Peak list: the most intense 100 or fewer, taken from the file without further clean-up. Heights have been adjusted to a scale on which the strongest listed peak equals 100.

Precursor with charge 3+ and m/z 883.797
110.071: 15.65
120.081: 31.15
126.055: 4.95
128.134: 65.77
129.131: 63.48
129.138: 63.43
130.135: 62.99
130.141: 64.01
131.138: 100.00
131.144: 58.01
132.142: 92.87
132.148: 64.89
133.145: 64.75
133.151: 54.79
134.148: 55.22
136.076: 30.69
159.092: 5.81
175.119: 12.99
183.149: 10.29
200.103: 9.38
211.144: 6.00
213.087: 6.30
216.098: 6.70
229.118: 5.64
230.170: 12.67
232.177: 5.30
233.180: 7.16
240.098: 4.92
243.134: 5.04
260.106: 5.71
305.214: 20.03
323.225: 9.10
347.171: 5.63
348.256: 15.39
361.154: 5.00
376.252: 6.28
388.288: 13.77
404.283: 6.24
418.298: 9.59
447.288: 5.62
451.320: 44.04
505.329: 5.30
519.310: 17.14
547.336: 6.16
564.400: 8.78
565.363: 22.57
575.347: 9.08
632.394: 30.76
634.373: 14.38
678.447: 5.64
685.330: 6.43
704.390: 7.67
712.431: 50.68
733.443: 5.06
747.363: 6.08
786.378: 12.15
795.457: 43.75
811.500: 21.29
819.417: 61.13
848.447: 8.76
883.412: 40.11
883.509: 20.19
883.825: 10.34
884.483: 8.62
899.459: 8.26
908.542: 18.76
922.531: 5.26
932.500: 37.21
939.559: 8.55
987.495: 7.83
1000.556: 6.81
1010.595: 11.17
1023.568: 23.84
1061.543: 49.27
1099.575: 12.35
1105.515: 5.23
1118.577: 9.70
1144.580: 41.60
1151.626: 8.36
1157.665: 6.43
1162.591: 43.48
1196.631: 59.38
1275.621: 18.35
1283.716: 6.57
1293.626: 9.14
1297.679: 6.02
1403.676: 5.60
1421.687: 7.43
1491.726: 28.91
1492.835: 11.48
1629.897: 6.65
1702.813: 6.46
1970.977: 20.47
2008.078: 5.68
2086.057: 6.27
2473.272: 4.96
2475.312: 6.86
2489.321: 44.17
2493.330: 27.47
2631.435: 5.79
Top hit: [+304.2071]-VDIYLDQSNTPLSLTFEAYR, 0.99
Mods: a TMTpro tag on the N-terminus; Molecular formula: C114[13C]7H186N26[15N]2O38; Monoisotopic mass: 2648.3658 Da; Share of listed intensity explained: 54%; Backbone bonds with an ion: 14 of 19; Source protein: Pleckstrin homology domain-containing family G member 5 (Plekhg5, Q6RFZ7); Protein positions: 154-173; Organism: Rattus norvegicus; Order taken from the database: S8-N9, L12-S13, F16-Y19
Assigned peaks: y1 175.119; y5 685.330; y6 786.378; y7 899.459; y9 1099.575; y10 1196.631; y11 1297.679; b1 404.283; b2 519.310; b3 632.394; b4 795.457; b5 908.542; b6 1023.568; b7 1151.626; F immonium 120.081; Y immonium 136.076; intact tag 305.214; tag reporter 128.134; tag reporter 129.131; tag reporter 129.138; tag reporter 130.135; tag reporter 130.141; tag reporter 131.138; tag reporter 131.144; tag reporter 132.142; tag reporter 132.148; tag reporter 133.145; tag reporter 133.151; tag reporter 134.148

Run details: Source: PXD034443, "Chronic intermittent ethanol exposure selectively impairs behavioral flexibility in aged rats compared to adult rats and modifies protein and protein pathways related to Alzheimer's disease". The biological source of the sample is Rattus norvegicus. Sample conditions: material: hippocampus; time: aged (70 weeks old at start); tmt mix: ethanol gavage and water gavage rats; fraction: 17. Digestion of the proteins employed trypsin. Instrument | Q Exactive HF.